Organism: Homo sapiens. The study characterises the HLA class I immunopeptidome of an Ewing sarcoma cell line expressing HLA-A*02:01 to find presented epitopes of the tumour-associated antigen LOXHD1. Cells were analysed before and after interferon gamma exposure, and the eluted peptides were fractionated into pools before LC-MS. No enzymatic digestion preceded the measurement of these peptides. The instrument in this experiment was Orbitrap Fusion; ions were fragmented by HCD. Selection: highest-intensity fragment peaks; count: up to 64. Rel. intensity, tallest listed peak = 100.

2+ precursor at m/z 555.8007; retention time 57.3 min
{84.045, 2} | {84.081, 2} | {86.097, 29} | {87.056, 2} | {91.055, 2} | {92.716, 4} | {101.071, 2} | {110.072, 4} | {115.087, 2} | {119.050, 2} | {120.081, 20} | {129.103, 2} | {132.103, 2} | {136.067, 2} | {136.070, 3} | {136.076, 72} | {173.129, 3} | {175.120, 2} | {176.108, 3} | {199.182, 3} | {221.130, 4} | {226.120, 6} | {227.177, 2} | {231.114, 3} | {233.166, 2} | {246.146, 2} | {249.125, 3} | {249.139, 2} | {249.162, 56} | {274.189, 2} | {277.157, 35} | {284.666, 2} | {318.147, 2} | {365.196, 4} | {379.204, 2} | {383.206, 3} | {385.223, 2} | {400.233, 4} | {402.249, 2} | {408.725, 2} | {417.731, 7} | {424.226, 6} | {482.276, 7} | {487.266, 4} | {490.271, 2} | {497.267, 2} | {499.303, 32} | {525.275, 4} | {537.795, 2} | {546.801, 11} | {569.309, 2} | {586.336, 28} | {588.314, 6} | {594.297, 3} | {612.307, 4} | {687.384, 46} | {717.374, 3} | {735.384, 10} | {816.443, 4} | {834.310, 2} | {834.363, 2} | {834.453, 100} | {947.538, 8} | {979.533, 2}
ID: YLFTSPQRV
Match confidence: 0.99
Lower-ranked matches: none
Formula: C52H79N13O14 | Calculated monoisotopic mass: 1109.5869 Da | Error: -0.1 ppm | Bonds covered: 8 of 8 | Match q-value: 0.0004 | Protein's organism: Homo sapiens
Explained peaks:
| m/z | ion |
|---|---|
| 84.045 | imm. Q-NH3 |
| 86.097 | imm. L/I |
| 101.071 | imm. Q |
| 120.081 | imm. F |
| 136.076 | imm. Y |
| 221.130 | internal FT-CO |
| 226.120 | internal PQ |
| 231.114 | internal FT-H2O |
| 249.125 | internal FT |
| 249.162 | a2 |
| 274.189 | y2 |
| 277.157 | b2 |
| 284.666 | y5-H2O^2 |
| 385.223 | y3-NH3 |
| 402.249 | y3 |
| 408.725 | y7-H2O^2 |
| 417.731 | y7^2 |
| 424.226 | b3 |
| 482.276 | y4-NH3 |
| 497.267 | b8^2 |
| 499.303 | y4 |
| 525.275 | b4 |
| 546.801 | parent-H2O^2 |
| 569.309 | y5-NH3 |
| 586.336 | y5 |
| 594.297 | b5-H2O |
| 612.307 | b5 |
| 687.384 | y6 |
| 816.443 | y7-H2O |
| 834.453 | y7 |
| 947.538 | y8 |